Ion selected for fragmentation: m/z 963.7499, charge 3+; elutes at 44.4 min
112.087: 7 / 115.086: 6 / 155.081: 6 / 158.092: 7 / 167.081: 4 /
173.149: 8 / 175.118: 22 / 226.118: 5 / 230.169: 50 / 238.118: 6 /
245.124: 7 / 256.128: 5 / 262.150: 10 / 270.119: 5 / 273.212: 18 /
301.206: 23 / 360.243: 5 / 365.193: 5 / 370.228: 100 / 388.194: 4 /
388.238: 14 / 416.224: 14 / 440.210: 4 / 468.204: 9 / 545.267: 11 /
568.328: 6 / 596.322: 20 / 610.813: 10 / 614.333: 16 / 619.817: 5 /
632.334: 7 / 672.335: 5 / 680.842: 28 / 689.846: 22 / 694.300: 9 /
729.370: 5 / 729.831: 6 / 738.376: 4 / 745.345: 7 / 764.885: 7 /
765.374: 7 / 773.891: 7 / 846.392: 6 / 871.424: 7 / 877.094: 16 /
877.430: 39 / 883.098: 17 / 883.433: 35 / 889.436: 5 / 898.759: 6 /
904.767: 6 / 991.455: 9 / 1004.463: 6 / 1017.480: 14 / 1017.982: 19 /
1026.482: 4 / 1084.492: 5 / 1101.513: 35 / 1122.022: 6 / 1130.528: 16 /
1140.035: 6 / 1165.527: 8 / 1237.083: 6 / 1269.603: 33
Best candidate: [TMT6plex]-AS[Phospho]PEPQRENASPAPGTT[Phospho]AEEAM[Oxidation]SR
Confidence: 40%
Also possible: [TMT6plex]-AS[Phospho]PEPQRENASPAPGT[Phospho]TAEEAM[Oxidation]SR [35%]
Observed mass: 2888.228 Da
Labelled peaks (top candidate):
112.087: 7 "imm R-NH3" / 115.086: 6 "unknown" / 155.081: 6 "unknown" / 158.092: 7 "y1-NH3" / 167.081: 4 "unknown" /
173.149: 8 "unknown" / 175.118: 22 "y1" / 226.118: 5 "internal APG" / 230.169: 50 "cleaved tag" / 238.118: 6 "internal ASP-H2O" /
245.124: 7 "y2-NH3" / 256.128: 5 "internal ASP" / 262.150: 10 "y2" / 270.119: 5 "unknown" / 273.212: 18 "a1" /
301.206: 23 "b1" / 360.243: 5 "unknown" / 365.193: 5 "unknown" / 370.228: 100 "b2-H3PO4" / 388.194: 4 "unknown" /
388.238: 14 "unknown" / 416.224: 14 "y4-CH4SO" / 440.210: 4 "a2" / 468.204: 9 "b2" / 545.267: 11 "y5-CH4SO" /
568.328: 6 "unknown" / 596.322: 20 "b4-H3PO4" / 610.813: 10 "b9-H3PO4²⁺" / 614.333: 16 "unknown" / 619.817: 5 "unknown" /
632.334: 7 "unknown" / 672.335: 5 "unknown" / 680.842: 28 "unknown" / 689.846: 22 "b11-H3PO4²⁺" / 694.300: 9 "b4" /
729.370: 5 "unknown" / 729.831: 6 "b11-H2O²⁺" / 738.376: 4 "b12-H3PO4²⁺" / 745.345: 7 "y7-CH4SO" / 764.885: 7 "unknown" /
765.374: 7 "unknown" / 773.891: 7 "b13-H3PO4²⁺" / 846.392: 6 "unknown" / 871.424: 7 "unknown" / 877.094: 16 "unknown" /
877.430: 39 "unknown" / 883.098: 17 "unknown" / 883.433: 35 "unknown" / 889.436: 5 "unknown" / 898.759: 6 "unknown" /
904.767: 6 "unknown" / 991.455: 9 "unknown" / 1004.463: 6 "unknown" / 1017.480: 14 "unknown" / 1017.982: 19 "unknown" /
1026.482: 4 "unknown" / 1084.492: 5 "unknown" / 1101.513: 35 "unknown" / 1122.022: 6 "unknown" / 1130.528: 16 "unknown" /
1140.035: 6 "unknown" / 1165.527: 8 "unknown" / 1237.083: 6 "unknown" / 1269.603: 33 "unknown"

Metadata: The biological source of the sample is Homo sapiens. Recorded for this sample: material: biliary tract cancer cells; strain: KKU-100; time: 15 min; extract: Fe(III)-IMAC phosphopeptide enrichment. The peptides come from proteins digested with trypsin. Run on Q Exactive.